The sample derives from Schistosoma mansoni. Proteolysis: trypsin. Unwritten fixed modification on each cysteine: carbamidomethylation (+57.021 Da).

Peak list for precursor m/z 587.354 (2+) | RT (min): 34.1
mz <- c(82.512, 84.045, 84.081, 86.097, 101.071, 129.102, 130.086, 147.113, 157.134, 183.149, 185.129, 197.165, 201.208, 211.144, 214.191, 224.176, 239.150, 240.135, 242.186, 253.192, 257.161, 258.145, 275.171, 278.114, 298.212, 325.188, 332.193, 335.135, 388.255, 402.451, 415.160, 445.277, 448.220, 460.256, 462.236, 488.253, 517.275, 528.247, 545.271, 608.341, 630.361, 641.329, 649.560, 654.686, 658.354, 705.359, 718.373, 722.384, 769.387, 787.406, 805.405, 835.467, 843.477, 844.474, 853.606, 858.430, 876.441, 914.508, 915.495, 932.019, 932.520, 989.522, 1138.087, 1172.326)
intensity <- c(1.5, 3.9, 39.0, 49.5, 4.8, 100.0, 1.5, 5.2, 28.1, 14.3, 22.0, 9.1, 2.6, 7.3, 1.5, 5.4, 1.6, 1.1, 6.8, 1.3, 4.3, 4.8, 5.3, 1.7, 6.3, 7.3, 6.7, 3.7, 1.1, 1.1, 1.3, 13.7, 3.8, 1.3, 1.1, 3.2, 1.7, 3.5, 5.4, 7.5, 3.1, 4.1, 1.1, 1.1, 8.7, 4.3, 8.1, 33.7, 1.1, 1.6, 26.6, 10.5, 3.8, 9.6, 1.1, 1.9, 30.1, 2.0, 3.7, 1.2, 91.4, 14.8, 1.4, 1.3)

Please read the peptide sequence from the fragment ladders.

A precursor at m/z 587.354 with charge 2+ means a neutral mass of 1172.693 Da.

Reading the y ions from the C-terminus, with water plus a proton (19.018) as the start:
y1 147.113: +128.095 = K
y2 275.171: +128.058 = Q
y3 388.255: +113.084 = L/I
y4 445.277: +57.022 = G
y5 608.341: +163.064 = Y
y6 722.384: +114.043 = N
y7 835.467: +113.083 = L/I
y8 932.520: +97.053 = P
From the final y ion to the whole peptide (MH+): 241.18 = possibly K + L/I (order not shown)

From these steps alone: [gap 241.18]PLNYGLQK. Mass does not tell L from I, so L stands for either.

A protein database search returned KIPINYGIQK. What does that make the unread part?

241.18 = KI (calculated 241.179)
Peptide mass: 1172.692 Da (calculated).

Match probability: 99%
Peak labels: Q-17 immonium (84.045), K-17 immonium (84.081), L/I immonium (86.097), Q immonium (101.071), y1-18 (129.102), y1-17 (130.086), y1 (147.113), a2 (214.191), b2-18 (224.176), b2 (242.186), y2-18 (257.161), y2-17 (258.145), y2 (275.171), int(PIN) (325.188), int(NYG) (335.135), y3 (388.255), y4 (445.277), int(INYG) (448.220), int(YGIQ) (462.236), int(PINY) (488.253), int(PINYG) (545.271), y5 (608.341), int(PINYGI) (658.354), y6-17 (705.359), y6 (722.384), y7 (835.467), y8-17 (915.495), y8 (932.520)
Probably co-isolated: AIIASGSELGQK (2+), giving b2 (185.129), b3 (298.212), y3 (332.193), y7 (718.373), y8 (805.405), y9 (876.441), y10 (989.522)